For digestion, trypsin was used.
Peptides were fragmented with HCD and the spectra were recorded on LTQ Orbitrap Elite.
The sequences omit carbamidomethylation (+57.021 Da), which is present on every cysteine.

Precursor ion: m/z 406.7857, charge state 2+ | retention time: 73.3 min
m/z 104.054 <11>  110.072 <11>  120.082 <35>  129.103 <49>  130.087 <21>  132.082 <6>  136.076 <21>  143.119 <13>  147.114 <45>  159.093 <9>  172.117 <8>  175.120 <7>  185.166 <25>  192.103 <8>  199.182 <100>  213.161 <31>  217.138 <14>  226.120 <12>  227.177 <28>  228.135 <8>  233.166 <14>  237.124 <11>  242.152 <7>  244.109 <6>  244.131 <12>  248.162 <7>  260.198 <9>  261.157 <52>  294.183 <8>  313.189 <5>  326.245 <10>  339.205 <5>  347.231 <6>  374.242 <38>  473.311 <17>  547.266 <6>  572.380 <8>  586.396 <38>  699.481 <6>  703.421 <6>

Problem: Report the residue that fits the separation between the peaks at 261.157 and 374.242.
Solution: The spacing of 113.085 matches leucine or isoleucine (L/I), whose residue mass is 113.084.

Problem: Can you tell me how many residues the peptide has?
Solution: Residues: 7.

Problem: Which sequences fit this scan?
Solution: LILVLNK
Confidence: firm, 99%

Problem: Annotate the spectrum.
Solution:
| m/z | ion |
|---|---|
| 129.103 | y1-H2O+ |
| 130.087 | y1-NH3+ |
| 147.114 | y1+ |
| 185.166 | int. LV-CO |
| 199.182 | a2+ |
| 213.161 | int. LV |
| 227.177 | b2+ |
| 228.135 | int. LN |
| 244.131 | y2-NH3+ |
| 261.157 | y2+ |
| 326.245 | int. ILV |
| 374.242 | y3+ |
| 473.311 | y4+ |
| 586.396 | y5+ |
| 699.481 | y6+ |

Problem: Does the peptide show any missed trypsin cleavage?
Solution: Missed cleavages: none.